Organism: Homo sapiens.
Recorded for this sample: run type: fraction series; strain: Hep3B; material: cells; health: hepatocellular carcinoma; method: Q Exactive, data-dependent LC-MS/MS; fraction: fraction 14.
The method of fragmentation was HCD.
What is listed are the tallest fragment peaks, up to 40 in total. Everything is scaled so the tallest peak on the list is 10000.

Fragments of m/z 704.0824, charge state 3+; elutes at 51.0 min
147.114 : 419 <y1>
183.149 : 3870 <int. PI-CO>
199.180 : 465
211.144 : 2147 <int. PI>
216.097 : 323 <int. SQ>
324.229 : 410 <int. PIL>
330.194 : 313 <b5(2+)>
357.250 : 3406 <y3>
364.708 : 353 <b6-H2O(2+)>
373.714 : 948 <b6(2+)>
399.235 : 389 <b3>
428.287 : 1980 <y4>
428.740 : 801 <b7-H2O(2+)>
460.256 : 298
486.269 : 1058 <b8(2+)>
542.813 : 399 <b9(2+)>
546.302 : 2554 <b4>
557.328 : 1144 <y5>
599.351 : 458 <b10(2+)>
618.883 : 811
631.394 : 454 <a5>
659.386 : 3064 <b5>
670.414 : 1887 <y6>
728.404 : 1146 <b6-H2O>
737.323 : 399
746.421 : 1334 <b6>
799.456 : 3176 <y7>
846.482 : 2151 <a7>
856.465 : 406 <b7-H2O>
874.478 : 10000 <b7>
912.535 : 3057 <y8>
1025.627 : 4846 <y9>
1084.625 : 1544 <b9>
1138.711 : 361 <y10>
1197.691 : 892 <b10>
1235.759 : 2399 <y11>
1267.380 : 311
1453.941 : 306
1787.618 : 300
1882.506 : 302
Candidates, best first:
1. REIFLSQPILLELEAPLK via the M+1 peak [very likely]
Mods: none; Calculated mass: 2108.2245 Da; Intensity explained: 95%; Bonds covered: 14 of 17; Observed mass: 2109.225 Da (M+1 peak); Residues whose order the peaks leave open: R1-I3, P16-L17